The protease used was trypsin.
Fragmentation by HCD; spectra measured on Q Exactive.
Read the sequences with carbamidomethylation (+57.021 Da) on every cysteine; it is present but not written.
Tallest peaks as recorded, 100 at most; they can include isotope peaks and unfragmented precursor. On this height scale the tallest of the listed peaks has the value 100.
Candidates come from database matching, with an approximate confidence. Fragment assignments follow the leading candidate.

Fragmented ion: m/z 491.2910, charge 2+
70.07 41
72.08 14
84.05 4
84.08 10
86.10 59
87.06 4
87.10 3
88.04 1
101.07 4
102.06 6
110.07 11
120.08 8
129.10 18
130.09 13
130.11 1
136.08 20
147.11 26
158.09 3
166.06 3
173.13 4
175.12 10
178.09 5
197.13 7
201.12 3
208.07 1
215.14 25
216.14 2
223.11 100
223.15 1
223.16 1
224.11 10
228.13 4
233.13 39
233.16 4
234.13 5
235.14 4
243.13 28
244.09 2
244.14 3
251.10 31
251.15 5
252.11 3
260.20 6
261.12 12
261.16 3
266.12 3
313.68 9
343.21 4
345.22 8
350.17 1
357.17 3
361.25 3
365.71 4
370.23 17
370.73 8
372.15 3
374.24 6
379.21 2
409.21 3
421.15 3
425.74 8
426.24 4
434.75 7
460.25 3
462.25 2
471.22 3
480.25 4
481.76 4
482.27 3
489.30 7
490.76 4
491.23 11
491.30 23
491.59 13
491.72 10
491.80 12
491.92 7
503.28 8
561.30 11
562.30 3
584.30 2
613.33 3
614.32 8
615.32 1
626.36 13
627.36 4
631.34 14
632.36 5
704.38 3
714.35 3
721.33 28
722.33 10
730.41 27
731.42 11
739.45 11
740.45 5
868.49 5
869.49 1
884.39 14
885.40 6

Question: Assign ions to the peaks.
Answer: 147.11 (y1) | 260.20 (y2) | 361.25 (y3) | 489.30 (y4) | 626.36 (y5) | 313.68 (y5^2) | 739.45 (y6) | 370.23 (y6^2) | 868.49 (y7) | 434.75 (y7^2) | 243.13 (b2) | 129.10 (y1-H2O) | 130.09 (y1-NH3) | 425.74 (y7-H2O^2) | 704.38 (b6-H2O) | 215.14 (a2) | 379.21 (int. LHQ) | 480.25 (int. LHQT) | 84.05 (immonium E-H2O) | 84.08 (immonium K-NH3) | 86.10 (immonium L/I) | 101.07 (immonium Q) | 102.06 (immonium E) | 110.07 (immonium H) | 87.10 (immonium L/I+i) | 130.11 (y1-H2O+i) | 244.14 (b2+i) | 370.73 (y6^2+i) | 426.24 (y7-H2O^2+i) | 740.45 (y6+i) | 869.49 (y7+i)

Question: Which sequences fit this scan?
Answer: LELHQTIK
ID confidence: 99%

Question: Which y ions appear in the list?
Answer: y1, y2, y3, y4, y5, y6 and y7.